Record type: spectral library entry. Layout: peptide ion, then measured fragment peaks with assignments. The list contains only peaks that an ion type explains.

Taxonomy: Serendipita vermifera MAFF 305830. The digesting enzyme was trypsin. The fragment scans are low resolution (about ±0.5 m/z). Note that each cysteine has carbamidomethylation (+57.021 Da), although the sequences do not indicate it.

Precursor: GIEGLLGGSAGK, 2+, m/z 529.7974
204.2 = 0.13 [y2]
362.4 = 0.10 [y4]
419.4 = 0.21 [y5]
452.4 = 0.07 [b5-H2O]
470.2 = 0.39 [b5]
471.0 = 0.08 [b5 13C]
476.4 = 1.00 [y6]
520.9 = 0.39 [prec-H2O++]
555.5 = 0.07 [a6]
589.5 = 0.60 [y7]
640.4 = 0.37 [b7]
697.4 = 0.06 [b8]
759.6 = 0.30 [y9]
855.4 = 0.07 [b10]
888.5 = 0.08 [y10]
Match confidence: near certain